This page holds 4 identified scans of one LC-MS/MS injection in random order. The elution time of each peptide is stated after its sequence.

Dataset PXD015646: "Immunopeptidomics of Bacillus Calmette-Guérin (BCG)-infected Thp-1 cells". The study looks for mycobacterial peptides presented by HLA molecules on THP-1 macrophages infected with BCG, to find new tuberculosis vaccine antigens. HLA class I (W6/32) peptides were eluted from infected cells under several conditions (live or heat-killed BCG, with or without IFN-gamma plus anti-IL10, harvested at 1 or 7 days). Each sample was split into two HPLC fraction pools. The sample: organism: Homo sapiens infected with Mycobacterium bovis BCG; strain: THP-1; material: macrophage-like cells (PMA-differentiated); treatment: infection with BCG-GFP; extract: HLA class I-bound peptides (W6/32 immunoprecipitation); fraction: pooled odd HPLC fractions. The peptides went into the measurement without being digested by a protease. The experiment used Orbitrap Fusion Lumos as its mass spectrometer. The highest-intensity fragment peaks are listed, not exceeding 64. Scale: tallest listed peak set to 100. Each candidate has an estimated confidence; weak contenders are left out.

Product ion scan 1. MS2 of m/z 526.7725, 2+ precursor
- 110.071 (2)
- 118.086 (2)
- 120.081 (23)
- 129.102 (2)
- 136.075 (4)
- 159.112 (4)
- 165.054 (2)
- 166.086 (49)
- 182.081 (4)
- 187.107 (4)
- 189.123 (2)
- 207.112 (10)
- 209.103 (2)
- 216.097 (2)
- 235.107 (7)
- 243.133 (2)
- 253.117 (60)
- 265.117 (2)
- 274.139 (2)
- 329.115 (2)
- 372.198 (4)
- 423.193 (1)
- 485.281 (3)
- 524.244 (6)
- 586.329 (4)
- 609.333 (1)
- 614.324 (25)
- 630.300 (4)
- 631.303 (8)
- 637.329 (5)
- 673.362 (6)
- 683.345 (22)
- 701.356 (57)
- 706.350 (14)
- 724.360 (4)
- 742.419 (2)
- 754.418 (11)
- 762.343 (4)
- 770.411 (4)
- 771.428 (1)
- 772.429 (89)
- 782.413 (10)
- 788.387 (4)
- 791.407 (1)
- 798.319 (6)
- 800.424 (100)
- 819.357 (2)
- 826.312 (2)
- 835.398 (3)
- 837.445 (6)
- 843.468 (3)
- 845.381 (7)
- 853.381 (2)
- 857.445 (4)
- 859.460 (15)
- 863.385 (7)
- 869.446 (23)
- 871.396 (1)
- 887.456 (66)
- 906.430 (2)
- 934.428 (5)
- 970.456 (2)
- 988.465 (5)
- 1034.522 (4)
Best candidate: SQRLESVSF (99%)
Matched peaks:
mz,ion
166.09,y_1
253.12,y_2
837.45,y_7
216.10,b_2
372.20,b_3
485.28,b_4
614.32,b_5
701.36,b_6
800.42,b_7
887.46,b_8
235.11,y_2-H2O
683.35,b_6-H2O
782.41,b_7-H2O
869.45,b_8-H2O
586.33,a_5
673.36,a_6
772.43,a_7
859.46,a_8
159.11,internal SV-CO
187.11,internal SV
243.13,internal LE
274.14,internal SVS
120.08,F immonium
Eluted at 49.8 min

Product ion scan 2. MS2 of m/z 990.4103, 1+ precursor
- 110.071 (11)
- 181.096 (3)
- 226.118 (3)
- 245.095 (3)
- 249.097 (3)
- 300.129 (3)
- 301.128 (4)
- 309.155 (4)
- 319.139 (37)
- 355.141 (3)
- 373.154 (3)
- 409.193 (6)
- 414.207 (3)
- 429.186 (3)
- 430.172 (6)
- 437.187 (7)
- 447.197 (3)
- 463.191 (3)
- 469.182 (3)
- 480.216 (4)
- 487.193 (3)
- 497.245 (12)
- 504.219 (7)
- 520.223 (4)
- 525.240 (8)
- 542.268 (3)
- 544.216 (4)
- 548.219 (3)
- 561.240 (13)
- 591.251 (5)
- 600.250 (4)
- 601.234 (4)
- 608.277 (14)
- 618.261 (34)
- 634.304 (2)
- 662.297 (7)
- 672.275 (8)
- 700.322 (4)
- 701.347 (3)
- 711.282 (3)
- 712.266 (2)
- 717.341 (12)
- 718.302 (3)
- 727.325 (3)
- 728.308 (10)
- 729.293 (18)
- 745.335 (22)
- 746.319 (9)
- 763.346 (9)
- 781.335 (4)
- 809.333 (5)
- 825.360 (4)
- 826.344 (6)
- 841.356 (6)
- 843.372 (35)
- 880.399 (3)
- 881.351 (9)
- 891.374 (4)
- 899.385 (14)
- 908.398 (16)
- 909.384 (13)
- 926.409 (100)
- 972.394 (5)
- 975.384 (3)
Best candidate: M[Oxidation]PQGGGQHY (99%)
Matched peaks:
mz,ion
319.14,y_2
447.20,y_3
504.22,y_4
561.24,y_5
618.26,y_6
746.32,y_7
843.37,y_8
245.10,b_2
373.15,b_3
430.17,b_4
487.19,b_5
544.22,b_6
672.28,b_7
809.33,b_8
301.13,y_2-H2O
429.19,y_3-H2O
601.23,y_6-NH3
729.29,y_7-NH3
826.34,y_8-NH3
181.10,b_2-CH4SO
309.16,b_3-CH4SO
469.18,b_5-H2O
480.22,b_6-CH4SO
608.28,b_7-CH4SO
745.34,b_8-CH4SO
781.34,a_8
926.41,prec-CH4SO
972.39,prec-H2O
300.13,internal QGGG
525.24,internal PQGGGQ
110.07,H immonium
Eluted at 23.3 min

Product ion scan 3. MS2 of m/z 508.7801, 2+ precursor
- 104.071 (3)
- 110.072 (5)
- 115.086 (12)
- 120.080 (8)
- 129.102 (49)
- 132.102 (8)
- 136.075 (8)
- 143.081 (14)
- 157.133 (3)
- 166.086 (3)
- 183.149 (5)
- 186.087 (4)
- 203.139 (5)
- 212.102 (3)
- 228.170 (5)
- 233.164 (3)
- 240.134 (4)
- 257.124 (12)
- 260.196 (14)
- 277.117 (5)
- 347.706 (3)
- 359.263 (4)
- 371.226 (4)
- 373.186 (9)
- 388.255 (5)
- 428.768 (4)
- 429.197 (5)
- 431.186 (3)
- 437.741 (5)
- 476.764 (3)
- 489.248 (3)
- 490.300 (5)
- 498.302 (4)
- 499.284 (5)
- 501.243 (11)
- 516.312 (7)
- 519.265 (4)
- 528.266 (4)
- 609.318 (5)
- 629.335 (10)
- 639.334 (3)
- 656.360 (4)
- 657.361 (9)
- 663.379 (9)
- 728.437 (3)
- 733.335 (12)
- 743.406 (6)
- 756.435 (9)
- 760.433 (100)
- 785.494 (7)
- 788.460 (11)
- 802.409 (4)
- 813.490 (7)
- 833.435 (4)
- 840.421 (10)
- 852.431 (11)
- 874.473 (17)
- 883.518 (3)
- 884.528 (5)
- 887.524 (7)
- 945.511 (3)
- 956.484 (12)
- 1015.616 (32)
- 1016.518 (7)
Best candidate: AANPFQQKL (99%)
Matched peaks:
mz,ion
132.10,y_1
260.20,y_2
388.26,y_3
516.31,y_4
663.38,y_5
760.43,y_6
874.47,y_7
437.74,y_7 2+
945.51,y_8
143.08,b_2
257.12,b_3
501.24,b_5
371.23,y_3-NH3
498.30,y_4-H2O
499.28,y_4-NH3
743.41,y_6-NH3
115.09,a_2
186.09,internal AN
212.10,internal NP
373.19,internal PFQ
629.34,internal PFQQK
120.08,F immonium
Eluted at 48.0 min

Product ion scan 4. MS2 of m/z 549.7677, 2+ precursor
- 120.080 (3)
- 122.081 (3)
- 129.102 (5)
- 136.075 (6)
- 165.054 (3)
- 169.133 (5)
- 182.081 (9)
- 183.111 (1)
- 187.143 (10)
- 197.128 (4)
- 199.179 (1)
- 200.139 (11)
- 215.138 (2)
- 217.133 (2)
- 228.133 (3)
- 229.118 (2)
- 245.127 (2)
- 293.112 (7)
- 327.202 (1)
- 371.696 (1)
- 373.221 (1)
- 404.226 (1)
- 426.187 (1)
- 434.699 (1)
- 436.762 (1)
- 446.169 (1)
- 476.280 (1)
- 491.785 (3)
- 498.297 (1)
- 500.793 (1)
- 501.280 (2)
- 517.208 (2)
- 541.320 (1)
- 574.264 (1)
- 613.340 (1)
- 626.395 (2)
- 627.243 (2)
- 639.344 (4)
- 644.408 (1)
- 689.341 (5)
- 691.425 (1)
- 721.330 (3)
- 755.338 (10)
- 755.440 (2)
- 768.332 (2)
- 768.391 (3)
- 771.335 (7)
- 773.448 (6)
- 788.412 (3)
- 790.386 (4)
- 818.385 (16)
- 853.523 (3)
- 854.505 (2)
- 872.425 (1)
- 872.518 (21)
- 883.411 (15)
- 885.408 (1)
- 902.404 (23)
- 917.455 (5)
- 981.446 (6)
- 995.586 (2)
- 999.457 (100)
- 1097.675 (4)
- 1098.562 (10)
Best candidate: VPFKQGMEY (99%)
Matched peaks:
mz,ion
182.08,y_1
627.24,y_5
755.34,y_6
902.40,y_7
999.46,y_8
197.13,b_2
788.41,b_7
917.46,b_8
293.11,y_2-H2O
981.45,y_8-H2O
228.13,b_4-NH3 2+
169.13,a_2
217.13,internal PF-CO
245.13,internal PF
373.22,internal PFK
404.23,internal FKQ
446.17,internal QGME
501.28,internal PFKQ
689.34,internal PFKQGM
120.08,F immonium
136.08,Y immonium
Probable co-eluting peptide: NIVERLKEV (2+), giving b_3 327.20, y_5 644.41, y_6 773.45, b_7 853.52, y_7 872.52
Eluted at 47.4 min